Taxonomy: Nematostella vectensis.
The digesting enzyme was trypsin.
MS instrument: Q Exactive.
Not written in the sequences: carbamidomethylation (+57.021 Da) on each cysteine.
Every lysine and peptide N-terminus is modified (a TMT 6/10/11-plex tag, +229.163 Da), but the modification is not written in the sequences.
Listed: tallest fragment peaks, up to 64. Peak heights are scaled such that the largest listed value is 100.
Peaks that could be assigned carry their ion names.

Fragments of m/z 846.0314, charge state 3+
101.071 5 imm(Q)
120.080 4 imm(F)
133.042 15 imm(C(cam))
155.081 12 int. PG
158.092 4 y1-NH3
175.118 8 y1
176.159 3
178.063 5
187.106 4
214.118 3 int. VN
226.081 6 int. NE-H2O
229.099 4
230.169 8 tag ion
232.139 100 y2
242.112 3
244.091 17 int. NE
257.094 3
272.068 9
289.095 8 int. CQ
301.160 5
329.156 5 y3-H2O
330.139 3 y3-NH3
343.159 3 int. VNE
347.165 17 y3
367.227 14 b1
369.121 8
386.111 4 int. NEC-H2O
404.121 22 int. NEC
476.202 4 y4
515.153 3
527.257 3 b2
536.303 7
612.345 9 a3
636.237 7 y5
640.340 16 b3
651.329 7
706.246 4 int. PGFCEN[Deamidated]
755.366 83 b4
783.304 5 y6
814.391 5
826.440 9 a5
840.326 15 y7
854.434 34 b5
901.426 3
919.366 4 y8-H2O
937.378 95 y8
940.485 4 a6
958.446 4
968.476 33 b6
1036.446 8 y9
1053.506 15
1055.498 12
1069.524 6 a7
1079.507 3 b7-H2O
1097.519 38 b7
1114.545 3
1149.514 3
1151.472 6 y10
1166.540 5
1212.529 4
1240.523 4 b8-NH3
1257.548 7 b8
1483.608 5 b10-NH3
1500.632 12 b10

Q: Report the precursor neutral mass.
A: Neutral mass: 2535.072 Da; formula: (m/z − 1.00728) × 3.

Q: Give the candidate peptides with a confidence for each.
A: HCIDVNECQDVPGFCEN[Deamidated]GR
Certainty: 0.99

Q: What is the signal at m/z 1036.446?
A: m/z 1036.446 is due to y9, that is, the last 9 residues (VPGFCENGR), charge 1+.

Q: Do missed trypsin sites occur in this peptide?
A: It has none.

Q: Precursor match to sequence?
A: From the calculated m/z, 846.0333, an error of -2.2 ppm follows.